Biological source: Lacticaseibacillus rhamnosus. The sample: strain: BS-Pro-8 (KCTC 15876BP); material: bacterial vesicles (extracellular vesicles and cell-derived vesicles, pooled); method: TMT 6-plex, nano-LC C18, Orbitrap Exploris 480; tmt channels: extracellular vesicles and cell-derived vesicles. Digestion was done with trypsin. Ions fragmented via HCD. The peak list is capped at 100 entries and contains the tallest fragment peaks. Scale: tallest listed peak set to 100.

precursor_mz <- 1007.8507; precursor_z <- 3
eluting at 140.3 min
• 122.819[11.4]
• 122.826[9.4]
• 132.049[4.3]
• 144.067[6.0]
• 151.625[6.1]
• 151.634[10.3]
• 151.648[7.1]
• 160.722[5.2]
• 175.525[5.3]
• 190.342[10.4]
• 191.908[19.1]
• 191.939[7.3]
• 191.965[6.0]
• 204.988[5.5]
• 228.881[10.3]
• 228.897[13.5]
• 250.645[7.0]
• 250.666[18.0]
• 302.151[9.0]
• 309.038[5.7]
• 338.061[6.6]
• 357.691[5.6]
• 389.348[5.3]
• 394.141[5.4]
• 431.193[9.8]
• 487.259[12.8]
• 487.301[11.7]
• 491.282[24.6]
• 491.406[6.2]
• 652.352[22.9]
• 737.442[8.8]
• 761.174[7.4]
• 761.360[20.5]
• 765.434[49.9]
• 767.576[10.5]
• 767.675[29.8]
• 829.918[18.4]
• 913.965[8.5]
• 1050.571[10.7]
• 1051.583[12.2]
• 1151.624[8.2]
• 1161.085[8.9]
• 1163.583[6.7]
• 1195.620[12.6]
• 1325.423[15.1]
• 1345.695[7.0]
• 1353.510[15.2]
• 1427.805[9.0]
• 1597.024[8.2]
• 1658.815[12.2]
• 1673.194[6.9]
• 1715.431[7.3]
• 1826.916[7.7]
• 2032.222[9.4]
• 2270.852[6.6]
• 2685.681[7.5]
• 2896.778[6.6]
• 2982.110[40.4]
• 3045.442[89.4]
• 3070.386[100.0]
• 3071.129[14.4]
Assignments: 652.352 b4 | 737.442 a5 | 765.434 b5 | 829.918 y15^2 | 913.965 y17^2 | 1050.571 y9 | 1051.583 y9 13C | 1151.624 y10 | 1195.620 b9 | 1345.695 y12 | 1658.815 y15 | 1826.916 y17
Potential peptides:
1. (tmt)-TYTGIPGFEPAPTDGHTGWATIYALR | good
Error: +2.2 ppm
Cleavages seen: 7 of 25
Precursor neutral mass: 3020.530 Da
Residues whose order the peaks leave open: T1-G4, P6-E9, P10-A11, P12-D14, G15-H16, G18-R26